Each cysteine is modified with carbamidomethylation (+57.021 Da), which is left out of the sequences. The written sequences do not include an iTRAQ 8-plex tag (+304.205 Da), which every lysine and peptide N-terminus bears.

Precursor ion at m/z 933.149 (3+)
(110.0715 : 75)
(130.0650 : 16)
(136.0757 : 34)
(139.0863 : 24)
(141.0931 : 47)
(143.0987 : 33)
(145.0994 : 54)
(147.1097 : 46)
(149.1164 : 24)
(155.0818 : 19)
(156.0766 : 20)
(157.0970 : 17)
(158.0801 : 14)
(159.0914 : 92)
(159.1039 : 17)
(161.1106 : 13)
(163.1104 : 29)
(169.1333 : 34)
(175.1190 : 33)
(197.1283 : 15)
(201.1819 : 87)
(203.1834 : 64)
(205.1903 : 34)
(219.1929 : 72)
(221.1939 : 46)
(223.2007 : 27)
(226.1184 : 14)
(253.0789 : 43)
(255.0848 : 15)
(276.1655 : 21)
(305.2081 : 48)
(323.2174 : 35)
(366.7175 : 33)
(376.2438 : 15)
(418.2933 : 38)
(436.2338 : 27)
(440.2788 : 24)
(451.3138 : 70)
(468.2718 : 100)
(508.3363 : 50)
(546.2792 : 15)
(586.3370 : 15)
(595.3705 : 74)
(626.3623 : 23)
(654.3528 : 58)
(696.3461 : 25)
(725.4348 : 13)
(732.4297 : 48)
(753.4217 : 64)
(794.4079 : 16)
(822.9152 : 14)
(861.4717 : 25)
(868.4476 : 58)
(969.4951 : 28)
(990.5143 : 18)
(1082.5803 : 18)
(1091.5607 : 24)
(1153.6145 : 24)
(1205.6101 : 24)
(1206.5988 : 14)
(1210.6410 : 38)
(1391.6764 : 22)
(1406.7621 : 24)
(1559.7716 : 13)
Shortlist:
1) YWVN[Deamidated]TIAGPVWNTEEHSGK 0.99
PTMs: deamidation on N4; Theoretical neutral mass: 2796.4333 Da; Intensity explained: 55%; Backbone bonds with an ion: 17 of 18; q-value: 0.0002; Source protein: Protein containing Polysaccharide lyase family 8, central (C7M84_023749, A0A3R7QLT7); Residues: 150-168; Protein's organism: Penaeus vannamei; Observed mass: 2796.425 Da
Labelled peaks: 110.0715 (imm H), 136.0757 (imm Y), 155.0818 (GP internal), 159.0914 (imm W), 169.1333 (PV-CO internal), 197.1283 (PV internal), 226.1184 (AGP internal), 366.7175 (y4 2+), 440.2788 (a1), 451.3138 (y1), 468.2718 (b1), 508.3363 (y2), 546.2792 (y7 2+), 595.3705 (y3), 626.3623 (a2), 654.3528 (b2), 696.3461 (y9 2+), 725.4348 (a3), 732.4297 (y4), 753.4217 (b3), 794.4079 (y11 2+), 822.9152 (y12 2+), 861.4717 (y5), 868.4476 (b4), 969.4951 (b5), 990.5143 (y6), 1082.5803 (b6), 1091.5607 (y7), 1153.6145 (b7), 1205.6101 (y8), 1210.6410 (b8), 1391.6764 (y9), 1406.7621 (b10)

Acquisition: organism=Penaeus vannamei. Enzyme: trypsin. MS instrument: Q Exactive HF.